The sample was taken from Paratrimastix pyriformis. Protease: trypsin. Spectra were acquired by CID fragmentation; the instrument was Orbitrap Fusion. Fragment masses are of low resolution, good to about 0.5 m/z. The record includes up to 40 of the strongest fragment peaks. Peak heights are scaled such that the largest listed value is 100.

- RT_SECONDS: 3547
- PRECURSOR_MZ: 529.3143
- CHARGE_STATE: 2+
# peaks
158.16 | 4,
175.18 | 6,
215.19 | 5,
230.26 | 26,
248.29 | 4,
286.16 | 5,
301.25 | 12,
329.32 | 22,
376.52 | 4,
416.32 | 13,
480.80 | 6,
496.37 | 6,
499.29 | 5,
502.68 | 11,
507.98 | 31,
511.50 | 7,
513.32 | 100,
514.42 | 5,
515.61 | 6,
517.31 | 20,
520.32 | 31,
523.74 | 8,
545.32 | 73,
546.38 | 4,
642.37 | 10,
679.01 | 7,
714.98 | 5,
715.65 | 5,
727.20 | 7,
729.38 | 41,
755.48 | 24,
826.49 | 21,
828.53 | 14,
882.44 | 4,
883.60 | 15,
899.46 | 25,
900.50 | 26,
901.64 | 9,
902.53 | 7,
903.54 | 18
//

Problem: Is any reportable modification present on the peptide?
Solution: Yes. What should be reported: a TMT 6/10/11-plex tag on the N-terminus.

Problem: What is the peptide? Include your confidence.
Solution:
* [TMT6plex]-VSPELQR (prob. 98%)

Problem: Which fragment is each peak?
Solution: b3 513.32, y4 545.32, y6 729.38, precursor-H2O++ 520.32, b5 755.48, b1 329.32, b6 883.60, y3 or b2 416.32, a1 301.25, y5 or b4 642.37, y1 175.18, y2-NH3 286.16, b3 13C 514.42, y4 13C 546.38, y1-NH3 158.16

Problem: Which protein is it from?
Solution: BRO1-like domain (PAPYR_250, A0ABQ8UWQ6), residues 139 to 145.

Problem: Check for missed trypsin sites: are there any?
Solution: Missed sites: 0.